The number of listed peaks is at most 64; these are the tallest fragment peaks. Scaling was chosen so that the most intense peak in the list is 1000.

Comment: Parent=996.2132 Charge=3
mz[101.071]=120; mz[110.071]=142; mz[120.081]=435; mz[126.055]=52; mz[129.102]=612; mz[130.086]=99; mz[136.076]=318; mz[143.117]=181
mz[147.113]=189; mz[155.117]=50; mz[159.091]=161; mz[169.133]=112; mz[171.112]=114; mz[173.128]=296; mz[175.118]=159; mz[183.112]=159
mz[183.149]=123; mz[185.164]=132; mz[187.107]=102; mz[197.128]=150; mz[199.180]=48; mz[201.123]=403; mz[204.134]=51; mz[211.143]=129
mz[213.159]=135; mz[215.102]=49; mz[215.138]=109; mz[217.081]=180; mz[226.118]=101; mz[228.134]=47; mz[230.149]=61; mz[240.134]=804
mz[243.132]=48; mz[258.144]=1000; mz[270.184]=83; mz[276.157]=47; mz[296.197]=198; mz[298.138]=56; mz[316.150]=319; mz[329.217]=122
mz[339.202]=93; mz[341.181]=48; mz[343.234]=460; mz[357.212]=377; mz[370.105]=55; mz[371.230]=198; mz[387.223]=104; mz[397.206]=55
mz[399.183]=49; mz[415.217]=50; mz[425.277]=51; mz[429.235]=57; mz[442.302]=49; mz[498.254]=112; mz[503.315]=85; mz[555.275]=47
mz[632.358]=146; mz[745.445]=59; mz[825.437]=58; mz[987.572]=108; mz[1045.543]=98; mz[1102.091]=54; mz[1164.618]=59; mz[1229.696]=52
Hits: {"ISGLVTDVISLTDSVQELENKIEKVEK": 0.90}
Modified residues: none
Elemental formula: C130H224N32O47
Calculated monoisotopic mass: 2985.6122 Da
Precursor mass error: +1.9 ppm
Intensity explained: 56%
Bond coverage: 10 of 26
Matched peaks:
258.144	b3
240.134	b3-H2O
129.102	y1-H2O
343.234	a4
201.123	b2
357.212	y3-H2O
316.150	int VTD
173.128	a2
371.230	b4
147.113	y1
183.112	b2-H2O
632.358	y5
101.071	Imm-Q
987.572	y8
130.086	y1-NH3
503.315	y4
230.149	a3
745.445	y6
429.235	int LVTD
298.138	int VTD-H2O
1229.696	y10
415.217	int VTDV
276.157	y2

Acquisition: Derived from Homo sapiens. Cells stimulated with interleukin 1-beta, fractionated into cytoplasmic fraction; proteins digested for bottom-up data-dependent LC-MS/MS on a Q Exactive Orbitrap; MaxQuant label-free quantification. The sample: strain: HUVEC (primary human umbilical vein endothelial cells); material: endothelial cells; treatment: interleukin 1-beta; extract: cytoplasmic fraction; method: Q Exactive, data-dependent acquisition, label-free. Proteins were cut into peptides with trypsin. The spectra were recorded with HCD fragmentation.